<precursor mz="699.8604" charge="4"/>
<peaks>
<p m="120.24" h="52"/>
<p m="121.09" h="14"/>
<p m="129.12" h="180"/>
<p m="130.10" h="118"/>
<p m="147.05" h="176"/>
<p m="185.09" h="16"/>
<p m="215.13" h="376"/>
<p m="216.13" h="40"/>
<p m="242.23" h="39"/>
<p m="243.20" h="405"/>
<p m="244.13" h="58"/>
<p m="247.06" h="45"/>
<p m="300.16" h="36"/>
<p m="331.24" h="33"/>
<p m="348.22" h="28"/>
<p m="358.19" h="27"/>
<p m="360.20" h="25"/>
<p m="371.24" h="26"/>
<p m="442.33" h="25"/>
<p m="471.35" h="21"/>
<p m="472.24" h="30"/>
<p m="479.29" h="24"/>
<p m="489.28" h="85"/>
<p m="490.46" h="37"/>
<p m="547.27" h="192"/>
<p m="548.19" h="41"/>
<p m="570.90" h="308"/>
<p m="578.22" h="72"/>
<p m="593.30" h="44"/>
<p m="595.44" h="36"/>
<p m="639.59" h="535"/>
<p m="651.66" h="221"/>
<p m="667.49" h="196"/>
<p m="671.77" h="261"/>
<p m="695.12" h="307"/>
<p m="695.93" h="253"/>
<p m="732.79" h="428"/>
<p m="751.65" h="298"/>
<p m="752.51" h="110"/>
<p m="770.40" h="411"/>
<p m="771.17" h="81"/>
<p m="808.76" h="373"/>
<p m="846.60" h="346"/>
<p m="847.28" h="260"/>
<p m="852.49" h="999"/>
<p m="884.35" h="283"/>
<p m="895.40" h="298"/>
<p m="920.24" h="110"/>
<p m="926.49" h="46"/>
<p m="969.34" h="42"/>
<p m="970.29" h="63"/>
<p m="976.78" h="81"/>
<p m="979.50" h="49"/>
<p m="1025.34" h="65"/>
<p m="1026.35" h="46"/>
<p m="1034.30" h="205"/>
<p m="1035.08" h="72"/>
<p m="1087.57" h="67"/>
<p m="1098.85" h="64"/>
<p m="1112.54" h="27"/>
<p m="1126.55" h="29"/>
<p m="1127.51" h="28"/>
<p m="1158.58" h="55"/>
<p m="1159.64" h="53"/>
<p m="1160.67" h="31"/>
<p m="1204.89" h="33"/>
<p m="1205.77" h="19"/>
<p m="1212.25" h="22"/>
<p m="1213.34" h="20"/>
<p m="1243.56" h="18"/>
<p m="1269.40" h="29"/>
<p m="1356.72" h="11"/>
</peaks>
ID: LEMDLKDLEAHIDTANKNREEAIK
Reliability: 0.99
Close rivals: none
Modified residues: none
Mass error: +0.0 ppm
Explained intensity: 67%
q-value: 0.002
Taxon: Mus musculus
Measured neutral mass: 2795.412 Da
Order not shown by the fragments: D13-E21, A22-I23
Peak labels: 147.05: y1 | 331.24: y3 | 695.12: y12 2+ | 751.65: y13 2+ | 547.27: y14 3+ | 570.90: y15 3+ | 920.24: y16 2+ | 976.78: y17 2+ | 651.66: y17 3+ | 1034.30: y18 2+ | 732.79: y19 3+ | 770.40: y20 3+ | 1212.25: y21 2+ | 808.76: y21 3+ | 852.49: y22 3+ | 895.40: y23 3+ | 243.20: b2 | 489.28: b4 | 1087.57: b9 | 1158.58: b10 | 884.35: b23 3+ | 129.12: y1-H2O | 242.23: y2-H2O | 442.33: y4-H2O | 215.13: a2 | 846.60: b22 3+ or y15-H2O 2+ | 490.46: b4 iso1

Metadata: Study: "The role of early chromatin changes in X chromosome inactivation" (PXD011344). Organism(s): Mus musculus. Recorded for this sample: strain: TX1072 female embryonic stem cell line or derived clone; material: embryonic stem cell nuclear extract; extract: anti-FLAG immunoprecipitation, on-bead digest. Protease used: trypsin. Note that the data were acquired on Orbitrap Fusion with HCD fragmentation. Fragment tolerance: 0.5 m/z.